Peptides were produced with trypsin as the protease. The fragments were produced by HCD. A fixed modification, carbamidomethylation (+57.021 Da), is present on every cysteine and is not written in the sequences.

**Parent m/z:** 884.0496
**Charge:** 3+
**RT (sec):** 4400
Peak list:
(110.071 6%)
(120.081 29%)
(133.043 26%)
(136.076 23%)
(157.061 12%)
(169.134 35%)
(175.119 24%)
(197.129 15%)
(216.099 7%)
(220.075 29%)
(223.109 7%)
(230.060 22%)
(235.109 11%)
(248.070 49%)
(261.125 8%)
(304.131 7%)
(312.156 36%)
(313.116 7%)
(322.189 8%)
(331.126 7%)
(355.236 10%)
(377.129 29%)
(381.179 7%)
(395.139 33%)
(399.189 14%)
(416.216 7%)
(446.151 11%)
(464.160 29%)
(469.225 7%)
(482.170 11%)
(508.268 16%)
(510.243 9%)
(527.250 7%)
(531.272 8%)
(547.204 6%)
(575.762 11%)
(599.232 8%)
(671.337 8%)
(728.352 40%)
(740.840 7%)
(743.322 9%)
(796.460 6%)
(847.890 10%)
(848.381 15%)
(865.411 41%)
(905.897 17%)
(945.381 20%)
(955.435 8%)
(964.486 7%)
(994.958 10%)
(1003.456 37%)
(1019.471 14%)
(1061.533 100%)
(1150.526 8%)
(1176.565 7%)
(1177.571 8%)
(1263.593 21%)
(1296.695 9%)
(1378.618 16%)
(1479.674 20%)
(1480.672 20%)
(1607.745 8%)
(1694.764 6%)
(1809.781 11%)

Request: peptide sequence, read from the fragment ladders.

For precursor m/z 884.0496 and charge 3+: neutral mass 2649.127 Da.

Stepping through the y ions from the C-terminus, beginning from water plus a proton (19.018):
y1 175.119: +156.101 = R
y2 322.189: +147.070 = F
y3 508.268: +186.079 = W
y4 671.337: +163.069 = Y
y5 728.352: +57.015 = G
y6 865.411: +137.059 = H
y7 964.486: +99.075 = V
y8 1061.533: +97.047 = P
y9 1176.565: +115.032 = D
y10 1263.593: +87.028 = S
y11 1378.618: +115.025 = D
y12 1479.674: +101.056 = T
y13 1607.745: +128.071 = Q
y14 1694.764: +87.019 = S
y15 1809.781: +115.017 = D
Last y -> MH+ (whole peptide): 840.35 = a gap (residues unknown)

Here is the b series, read from the N-terminus and starting from a proton (1.007):
b2 248.070: +247.063 = perhaps C(+57.02) + S (order unknown)
b3 395.139: +147.069 = F
b4 482.170: +87.031 = S

From b 482.170, y 1809.781 and the neutral mass: 359.19 = a gap (residues unknown)

Partial sequence: <gap 247.063>FS<gap 359.19>DSQTDSDPVHGYWFR.

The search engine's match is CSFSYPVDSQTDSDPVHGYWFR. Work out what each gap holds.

247.063 Da is C(+57.02)S, whose residues add up to 247.063.
359.19 Da is YPV, whose residues add up to 359.185.
Its calculated mass is 2649.123 Da, and the precursor gives 2649.127.

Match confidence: secure
Fragment matches: y1+ 175.119; y2+ 322.189; y3+ 508.268; y4+ 671.337; y5+ 728.352; y6+ 865.411; y7+ 964.486; y8+ 1061.533; y8++ 531.272; y9+ 1176.565; y10+ 1263.593; y11+ 1378.618; y12+ 1479.674; y13+ 1607.745; y14+ 1694.764; y14++ 847.890; y15+ 1809.781; y17++ 1003.456; b2+ 248.070; b3+ 395.139; b4+ 482.170; y6-NH3+ 848.381; b2-H2O+ 230.060; b3-H2O+ 377.129; b4-H2O+ 464.160; a1+ 133.043; a2+ 220.075; PV-CO internal 169.134; PV internal 197.129; SQ internal 216.099; SF internal 235.109; YP internal 261.125; PVD internal 312.156; DSQ-H2O internal 313.116; DSQ internal 331.126; PVDS internal 399.189; PVDSQ internal 527.250; H immonium 110.071; F immonium 120.081; Y immonium 136.076; y9+ M+1 1177.571; y12+ M+1 1480.672